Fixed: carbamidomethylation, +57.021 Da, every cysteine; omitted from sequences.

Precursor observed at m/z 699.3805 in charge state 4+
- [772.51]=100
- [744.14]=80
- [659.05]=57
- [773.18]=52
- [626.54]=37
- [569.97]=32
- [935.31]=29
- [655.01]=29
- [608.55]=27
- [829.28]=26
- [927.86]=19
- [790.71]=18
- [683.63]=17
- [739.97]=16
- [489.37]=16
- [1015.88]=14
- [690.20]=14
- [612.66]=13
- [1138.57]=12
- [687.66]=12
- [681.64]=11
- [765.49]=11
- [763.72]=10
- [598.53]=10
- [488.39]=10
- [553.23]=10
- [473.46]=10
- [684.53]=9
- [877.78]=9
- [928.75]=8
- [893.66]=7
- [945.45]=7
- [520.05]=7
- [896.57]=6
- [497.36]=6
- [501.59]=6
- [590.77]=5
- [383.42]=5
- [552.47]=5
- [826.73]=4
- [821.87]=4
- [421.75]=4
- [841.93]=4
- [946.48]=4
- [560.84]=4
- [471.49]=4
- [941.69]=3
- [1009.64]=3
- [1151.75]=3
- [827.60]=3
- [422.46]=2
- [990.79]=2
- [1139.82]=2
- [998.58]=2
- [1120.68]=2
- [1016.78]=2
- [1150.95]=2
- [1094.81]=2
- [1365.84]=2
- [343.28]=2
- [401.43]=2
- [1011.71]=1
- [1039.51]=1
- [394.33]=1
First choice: ALEHLGFGALELGGITPKPQPGNPQPR, 0.99
Formula: C126H200N36O36; Error: +0.1 ppm; Bonds covered: 10 of 26; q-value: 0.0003; Source protein: Dihydroorotate dehydrogenase (quinone) (pyrD, A0A0H3KAP8); Protein's organism: Staphylococcus aureus
Fragment ions: 497.36 y_4 | 553.23 y_16^3 | 569.97 b_11^2 | 608.55 y_11^2 | 626.54 b_12^2 | 655.01 b_13^2 | 659.05 y_12^2 | 683.63 b_14^2 | 739.97 b_15^2 | 744.14 y_14^2 | 765.49 y_7 | 772.51 y_15^2 | 790.71 b_16^2 | 829.28 y_16^2 | 896.57 b_9 | 1009.64 b_10 | 1015.88 b_20^2 | 1138.57 b_11 | 1365.84 b_14

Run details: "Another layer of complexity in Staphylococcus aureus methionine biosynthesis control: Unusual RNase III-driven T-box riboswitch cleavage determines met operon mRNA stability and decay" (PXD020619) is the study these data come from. The material is from Staphylococcus aureus subsp. aureus str. Newman. Sample conditions: strain: Newman; material: cells; medium: chemically defined medium without methionine; treatment: methionine addition after methionine deprivation; dose: 10 mM methionine. Peptides were produced with trypsin as the protease. Fragments were measured at unit resolution, so match them within 0.5 m/z.